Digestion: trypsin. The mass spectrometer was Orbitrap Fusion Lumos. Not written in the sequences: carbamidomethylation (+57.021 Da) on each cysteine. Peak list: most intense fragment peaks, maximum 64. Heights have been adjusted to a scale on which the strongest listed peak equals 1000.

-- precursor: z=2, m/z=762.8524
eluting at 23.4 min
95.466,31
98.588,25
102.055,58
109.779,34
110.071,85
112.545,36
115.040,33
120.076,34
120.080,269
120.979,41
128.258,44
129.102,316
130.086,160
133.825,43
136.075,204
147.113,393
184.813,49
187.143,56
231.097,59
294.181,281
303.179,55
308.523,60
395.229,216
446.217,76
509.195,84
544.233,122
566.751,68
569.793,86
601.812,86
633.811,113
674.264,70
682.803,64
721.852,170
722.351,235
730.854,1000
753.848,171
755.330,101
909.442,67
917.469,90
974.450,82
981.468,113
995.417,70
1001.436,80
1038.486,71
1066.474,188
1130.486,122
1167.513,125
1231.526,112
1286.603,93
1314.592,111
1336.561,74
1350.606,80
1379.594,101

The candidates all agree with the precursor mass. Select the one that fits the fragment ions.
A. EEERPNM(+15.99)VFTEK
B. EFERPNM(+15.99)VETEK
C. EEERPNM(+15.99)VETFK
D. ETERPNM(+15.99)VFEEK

The answer is C. Counting the matched b and y ions gives 6 for A, 1 for B, 10 for C and 2 for D.

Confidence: 99%
Ions assigned: 102.055 is a1, 120.080 is immonium F, 129.102 is y1-H2O, 130.086 is y1-NH3, 147.113 is y1, 231.097 is a2, 294.181 is y2, 395.229 is y3, 544.233 is b4, 601.812 is y10-CH4SO 2+, 633.811 is y10 2+, 730.854 is p-CH4SO 2+, 753.848 is p-H2O 2+, 755.330 is b6, 917.469 is y8-CH4SO, 981.468 is y8, 1001.436 is b8, 1066.474 is b9-CH4SO, 1130.486 is b9, 1231.526 is b10, 1314.592 is b11-CH4SO